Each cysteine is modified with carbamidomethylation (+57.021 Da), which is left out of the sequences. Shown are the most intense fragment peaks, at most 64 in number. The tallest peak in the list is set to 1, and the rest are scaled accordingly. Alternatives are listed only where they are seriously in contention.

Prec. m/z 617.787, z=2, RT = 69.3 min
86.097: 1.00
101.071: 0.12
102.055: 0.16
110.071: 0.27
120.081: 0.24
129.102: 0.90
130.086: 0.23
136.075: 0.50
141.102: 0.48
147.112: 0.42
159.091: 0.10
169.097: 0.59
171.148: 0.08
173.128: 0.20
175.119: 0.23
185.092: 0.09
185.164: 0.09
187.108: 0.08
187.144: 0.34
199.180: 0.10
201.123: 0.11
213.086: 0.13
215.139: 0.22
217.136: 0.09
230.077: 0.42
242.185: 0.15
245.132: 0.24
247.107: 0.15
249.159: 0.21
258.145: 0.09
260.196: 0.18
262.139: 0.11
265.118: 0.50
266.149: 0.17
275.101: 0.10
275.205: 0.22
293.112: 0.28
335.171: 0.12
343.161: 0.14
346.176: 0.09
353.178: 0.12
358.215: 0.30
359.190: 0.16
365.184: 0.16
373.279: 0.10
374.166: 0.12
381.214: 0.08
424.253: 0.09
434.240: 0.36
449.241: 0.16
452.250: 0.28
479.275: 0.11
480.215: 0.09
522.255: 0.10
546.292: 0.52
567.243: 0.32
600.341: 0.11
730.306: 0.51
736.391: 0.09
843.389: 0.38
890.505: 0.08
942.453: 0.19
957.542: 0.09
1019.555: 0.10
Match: EYVLYSDSMK
Assignment confidence: firm
PTMs: none | Chemical formula: C55H83N11O19S | Calculated mass: 1233.5587 Da | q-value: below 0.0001 | Observed mass: 1233.559 Da
Peak labels: 86.10 imm L/I; 129.10 y_1-H2O+; 730.31 y_6+; 265.12 a_2+; 136.08 imm Y; 147.11 y_1+; 843.39 y_7+; 567.24 y_5+; 293.11 b_2+; 130.09 y_1-NH3+; 942.45 y_8+; 365.18 y_3+; 102.06 a_1+; 374.17 b_3-H2O+; 275.10 b_2-H2O+; 480.22 y_4+

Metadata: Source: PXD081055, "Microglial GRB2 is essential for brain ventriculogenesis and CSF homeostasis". The sample is from Mus musculus. Recorded for this sample: material: whole brain; genotype: microglia-specific Grb2 knockout (Cx3cr1-Cre Grb2 fl/fl); health: hydrocephalus. The proteins had been digested by trypsin. Fragmentation was carried out by HCD, with Q Exactive Plus as the instrument.